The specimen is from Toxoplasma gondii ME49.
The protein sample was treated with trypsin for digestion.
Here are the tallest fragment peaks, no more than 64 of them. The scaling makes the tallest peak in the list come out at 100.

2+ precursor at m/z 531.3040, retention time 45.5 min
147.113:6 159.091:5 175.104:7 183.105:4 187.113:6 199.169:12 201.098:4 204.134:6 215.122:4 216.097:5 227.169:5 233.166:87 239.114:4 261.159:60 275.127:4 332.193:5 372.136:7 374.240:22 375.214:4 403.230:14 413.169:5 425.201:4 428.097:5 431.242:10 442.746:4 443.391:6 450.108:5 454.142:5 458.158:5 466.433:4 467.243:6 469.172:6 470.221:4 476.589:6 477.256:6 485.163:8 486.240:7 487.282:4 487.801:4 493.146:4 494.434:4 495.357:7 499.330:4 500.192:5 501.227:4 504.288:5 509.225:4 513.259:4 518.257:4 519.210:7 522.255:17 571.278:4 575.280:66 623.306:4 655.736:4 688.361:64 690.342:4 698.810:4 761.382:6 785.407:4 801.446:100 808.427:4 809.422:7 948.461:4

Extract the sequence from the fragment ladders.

The 2+ precursor ion, m/z 531.3040, has neutral mass 1060.593 Da.

y series, read from the C-terminus, starting from water plus a proton (19.018):
y1 147.113: +128.095 = K
y2 204.134: +57.021 = G
y? 332.193: +128.059 = a gap that could be Q, or A + G
y? 403.230: +71.037 = A
y? 518.257: +115.027 = D
y? 575.280: +57.023 = G
y? 688.361: +113.081 = L/I
y? 801.446: +113.085 = L/I
Step from the final y ion to the whole peptide (MH+): 260.15 = a gap that could be F + L/I

In the b series, reading runs from the N-terminus and begins at a proton (1.007):
b2 261.159: +260.152 = a gap that could be F + L/I
b3 374.240: +113.081 = L/I

Result: [gap 260.152]LLGDA[gap 128.059]GK, incomplete where a mass is shown. L stands for leucine or isoleucine, which have the same mass.

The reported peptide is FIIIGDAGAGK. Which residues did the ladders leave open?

260.152: FI, 260.152 by calculation
128.059: GA, 128.059 by calculation
Calculated mass 1060.592 Da; observed 1060.593 Da.

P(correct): 0.99
Identified fragments: 801.446 = y9 | 233.166 = a2 | 575.280 = y7 | 688.361 = y8 | 261.159 = b2 | 374.240 = b3 | 403.230 = y5 | 204.134 = y2 | 147.113 = y1 | 332.193 = y4 | 518.257 = y6 | 501.227 = y6-NH3